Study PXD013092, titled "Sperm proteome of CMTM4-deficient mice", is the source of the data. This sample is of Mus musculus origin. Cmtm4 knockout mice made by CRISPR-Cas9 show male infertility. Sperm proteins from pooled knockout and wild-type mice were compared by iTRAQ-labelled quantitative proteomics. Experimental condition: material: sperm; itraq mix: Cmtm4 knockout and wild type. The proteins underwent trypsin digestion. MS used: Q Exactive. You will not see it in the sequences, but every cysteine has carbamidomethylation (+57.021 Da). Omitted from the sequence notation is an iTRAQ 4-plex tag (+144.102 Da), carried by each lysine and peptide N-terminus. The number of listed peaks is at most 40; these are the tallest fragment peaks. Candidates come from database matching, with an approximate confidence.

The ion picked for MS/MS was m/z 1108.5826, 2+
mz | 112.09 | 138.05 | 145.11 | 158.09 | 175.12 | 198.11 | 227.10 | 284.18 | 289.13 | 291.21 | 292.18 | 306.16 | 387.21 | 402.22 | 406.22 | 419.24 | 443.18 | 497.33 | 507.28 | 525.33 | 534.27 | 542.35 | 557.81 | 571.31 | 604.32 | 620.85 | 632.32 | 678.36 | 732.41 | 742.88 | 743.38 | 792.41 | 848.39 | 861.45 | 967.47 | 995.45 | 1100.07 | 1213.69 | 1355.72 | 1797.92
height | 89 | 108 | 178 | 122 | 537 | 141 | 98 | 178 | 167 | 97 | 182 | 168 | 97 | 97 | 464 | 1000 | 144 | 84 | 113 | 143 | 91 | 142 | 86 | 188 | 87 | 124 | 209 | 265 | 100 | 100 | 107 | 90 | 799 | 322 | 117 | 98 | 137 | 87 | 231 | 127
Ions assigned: R-NH3 immonium 112.09, tag ion 145.11, y1-NH3 158.09, y1 175.12, y2-NH3 289.13, y2 306.16, y3-NH3 402.22, y3 419.24, b3-NH3 525.33, y4 534.27, b3 542.35, b8^2+ 571.31, b9^2+ 620.85, b10^2+ 678.36, y6 732.41, b11^2+ 742.88, b11^2+ 13C 743.38, b12^2+ 792.41, y7 861.45, precursor-NH3^2+ 1100.07, b10 1355.72, b14 1797.92
Match: RLQQTQNQVDEVVDIMR
Probability: 99%
PTMs: only the fixed ones; Chemical formula: C89[13C]3H158N29[15N]O31S; Calculated monoisotopic mass: 2215.1501 Da; Error: +0.2 ppm; Matched intensity: 59%; Backbone bonds with an ion: 10 of 16